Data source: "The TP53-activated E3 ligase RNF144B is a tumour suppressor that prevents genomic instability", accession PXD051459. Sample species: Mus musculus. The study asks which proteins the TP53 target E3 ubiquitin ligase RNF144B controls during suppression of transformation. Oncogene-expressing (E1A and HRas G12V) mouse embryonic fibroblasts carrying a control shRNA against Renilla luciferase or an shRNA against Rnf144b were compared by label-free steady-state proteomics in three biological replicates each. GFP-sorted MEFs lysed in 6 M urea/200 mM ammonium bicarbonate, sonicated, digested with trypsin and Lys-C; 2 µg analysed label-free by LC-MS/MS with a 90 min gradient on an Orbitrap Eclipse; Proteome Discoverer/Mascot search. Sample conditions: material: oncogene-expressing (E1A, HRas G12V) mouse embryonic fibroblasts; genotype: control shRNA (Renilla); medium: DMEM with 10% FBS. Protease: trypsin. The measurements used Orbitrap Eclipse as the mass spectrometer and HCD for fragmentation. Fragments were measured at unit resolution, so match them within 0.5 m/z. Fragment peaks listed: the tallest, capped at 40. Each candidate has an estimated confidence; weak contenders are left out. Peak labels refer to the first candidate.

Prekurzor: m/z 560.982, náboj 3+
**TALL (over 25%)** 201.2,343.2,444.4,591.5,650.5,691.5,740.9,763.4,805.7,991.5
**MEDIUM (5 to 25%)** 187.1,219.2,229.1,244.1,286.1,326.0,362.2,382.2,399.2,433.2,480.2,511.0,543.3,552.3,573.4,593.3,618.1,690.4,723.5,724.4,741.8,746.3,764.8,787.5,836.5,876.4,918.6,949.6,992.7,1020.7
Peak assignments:
723.5	y6
362.2	y6^2
836.5	y7
949.6	y8
1020.7	y9
511.0	y9^2
618.1	y11^2
691.5	y12^2
740.9	y13^2
201.2	b2
552.3	y10-17^2
724.4	y6+i
Candidate peptides: {"SLVFDVALLDLHNPK": 0.99}
Formula: C78H125N19O22; Calculated monoisotopic mass: 1679.9247 Da; Share of listed intensity explained: 27%; Backbone bonds with an ion: 7 of 14; Source protein: Peptidyl-prolyl cis-trans isomerase FKBP9 (Fkbp9, Q9Z247); Species: Mus musculus; Observed mass: 1679.924 Da; Peptide ends: one end was not made by the enzyme; Order not fixed by the main ion series: S1-L2, D5-V6, D10-K15